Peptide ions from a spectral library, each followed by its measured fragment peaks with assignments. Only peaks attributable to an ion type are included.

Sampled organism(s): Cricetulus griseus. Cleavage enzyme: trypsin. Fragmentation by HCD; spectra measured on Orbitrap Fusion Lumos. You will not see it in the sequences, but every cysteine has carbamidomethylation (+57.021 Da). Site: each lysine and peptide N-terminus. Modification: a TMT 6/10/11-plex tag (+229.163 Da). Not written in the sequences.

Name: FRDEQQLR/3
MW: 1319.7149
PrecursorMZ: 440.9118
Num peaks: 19
120.08 11 imm(F)
158.09 8 y1-17
175.12 40 y1
230.17 100 tag ion
288.20 7 y2
324.69 13 b3(2+)
349.24 5 a1
377.24 7 b1
389.21 11 b4(2+)
399.24 6 y3-17
416.26 8 y3
453.24 12 b5(2+)
516.31 7 b2-17
517.27 7 b6(2+)
527.30 8 y4-17
544.32 11 y4
631.34 16 b3-17
673.36 9 y5
788.39 6 y6
Estimated probability: 99%

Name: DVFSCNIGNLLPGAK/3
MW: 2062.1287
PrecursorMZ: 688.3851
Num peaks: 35
120.08 7 imm(F)
133.04 3 imm(C(cam))
155.08 2 int PG
172.07 3 int GN
200.14 4 int NI-28
228.13 3 int NI
230.17 22 tag ion
275.08 4 int CN
285.16 7 int NIG
301.20 11 y4(2+)
345.20 6 b1
362.11 2 int SCN
376.28 17 y1
416.27 3 a2
444.27 15 b2
447.31 9 y2
504.34 23 y3
563.34 2 a3
591.34 21 b3
601.39 100 y4
660.36 5 b4-18
678.37 15 b4
714.47 8 y5
810.40 5 a5
820.39 2 b5-18
838.40 14 b5
924.45 6 a6
952.44 44 b6
1037.53 3 a7
1065.53 8 b7
1122.55 8 b8
1208.60 3 a9
1219.57 2 b9-17
1236.59 11 b9
1349.68 2 b10
Estimated probability: 99%